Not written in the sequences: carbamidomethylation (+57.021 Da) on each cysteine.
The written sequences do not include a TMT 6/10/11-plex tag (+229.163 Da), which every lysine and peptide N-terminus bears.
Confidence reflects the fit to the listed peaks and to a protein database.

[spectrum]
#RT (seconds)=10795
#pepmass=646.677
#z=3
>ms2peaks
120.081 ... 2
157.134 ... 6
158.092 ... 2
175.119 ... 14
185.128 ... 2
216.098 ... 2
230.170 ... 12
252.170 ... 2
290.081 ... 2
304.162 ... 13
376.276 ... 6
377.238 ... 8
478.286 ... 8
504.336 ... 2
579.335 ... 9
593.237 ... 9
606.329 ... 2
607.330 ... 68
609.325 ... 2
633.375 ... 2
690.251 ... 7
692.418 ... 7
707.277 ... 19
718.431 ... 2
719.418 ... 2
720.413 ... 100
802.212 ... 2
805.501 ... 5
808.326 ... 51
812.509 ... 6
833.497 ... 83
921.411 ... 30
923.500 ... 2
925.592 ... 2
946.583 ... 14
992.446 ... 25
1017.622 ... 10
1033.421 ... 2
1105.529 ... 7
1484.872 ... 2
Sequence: FTELLLAITNCEER - 99%
Cleavages seen: 12 of 13 | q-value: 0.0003 | Source protein: Ubiquitin carboxyl-terminal hydrolase CYLD (CYLD, Q9NQC7) | Observed mass: 1937.009 Da
Ion assignments:
  175.119 y1+
  304.162 y2+
  593.237 y4+
  707.277 y5+
  808.326 y6+
  921.411 y7+
  992.446 y8+
  1105.529 y9+
  377.238 b1+
  478.286 b2+
  607.330 b3+
  720.413 b4+
  833.497 b5+
  946.583 b6+
  1017.622 b7+
  158.092 y1-NH3+
  690.251 y5-NH3+
  579.335 a3+
  692.418 a4+
  805.501 a5+
  157.134 internal LA-CO
  185.128 internal LA
  216.098 internal TN
  290.081 internal CE
  120.081 Imm-F
  230.170 tag ion

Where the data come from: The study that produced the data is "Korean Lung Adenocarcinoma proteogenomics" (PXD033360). Species: Homo sapiens. The digest was prepared with trypsin. The peptide ions were fragmented by HCD; the mass spectrometer was Q Exactive.